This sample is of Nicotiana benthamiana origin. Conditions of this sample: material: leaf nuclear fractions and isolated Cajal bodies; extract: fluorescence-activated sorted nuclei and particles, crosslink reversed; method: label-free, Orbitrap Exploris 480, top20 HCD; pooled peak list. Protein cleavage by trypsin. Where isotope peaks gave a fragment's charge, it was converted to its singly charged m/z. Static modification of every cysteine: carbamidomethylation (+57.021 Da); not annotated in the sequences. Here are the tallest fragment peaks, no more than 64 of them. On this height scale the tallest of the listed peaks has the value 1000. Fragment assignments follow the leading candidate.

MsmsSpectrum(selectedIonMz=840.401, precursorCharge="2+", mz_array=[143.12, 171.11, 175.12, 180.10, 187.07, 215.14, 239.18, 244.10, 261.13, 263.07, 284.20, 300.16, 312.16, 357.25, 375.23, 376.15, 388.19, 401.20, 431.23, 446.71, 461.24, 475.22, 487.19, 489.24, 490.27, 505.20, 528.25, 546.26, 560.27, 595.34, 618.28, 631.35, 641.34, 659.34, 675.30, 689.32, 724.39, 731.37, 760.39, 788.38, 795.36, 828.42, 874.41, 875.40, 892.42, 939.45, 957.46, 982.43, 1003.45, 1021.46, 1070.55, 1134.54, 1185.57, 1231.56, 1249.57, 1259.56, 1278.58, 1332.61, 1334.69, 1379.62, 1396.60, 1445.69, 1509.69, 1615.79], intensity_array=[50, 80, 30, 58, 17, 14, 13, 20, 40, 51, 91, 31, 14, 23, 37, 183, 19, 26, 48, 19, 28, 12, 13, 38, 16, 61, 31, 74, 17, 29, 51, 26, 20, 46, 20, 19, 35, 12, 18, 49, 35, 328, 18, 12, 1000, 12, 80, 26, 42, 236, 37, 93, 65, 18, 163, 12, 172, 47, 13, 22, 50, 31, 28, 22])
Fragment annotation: 143.12 a2, 171.11 b2, 175.12 y1, 261.13 internal LM(+15.99), 263.07 internal M(+15.99)D, 284.20 b3, 375.23 y3, 376.15 internal LM(+15.99)D, 431.23 b4, 446.71 y8^2, 475.22 internal VLM(+15.99)D, 489.24 internal LM(+15.99)DL, 490.27 y4, 505.20 internal M(+15.99)DLE, 528.25 b5-H2O, 546.26 b5, 595.34 b6-CH4SO, 631.35 a6, 659.34 b6, 724.39 b7-CH4SO, 731.37 y7-CH4SO, 760.39 a7, 788.38 b7, 795.36 y7, 828.42 y8-CH4SO, 874.41 y8-H2O, 875.40 y8-NH3, 892.42 y8, 957.46 y9-CH4SO, 1003.45 y9-H2O, 1021.46 y9, 1070.55 y10-CH4SO, 1134.54 y10, 1185.57 y11-CH4SO, 1231.56 y11-H2O, 1249.57 y11, 1332.61 y12-CH4SO, 1396.60 y12, 1445.69 y13-CH4SO, 1509.69 y13
Interpretation: AVLM(+15.99)DLEPGTM(+15.99)DSIR
ID confidence: 99%
Molecular formula: C69H118N18O26S2 | Matched intensity: 83% | Observed mass: 1678.787 Da | Order taken from the database: A1-V2, G9-M11, S13-I14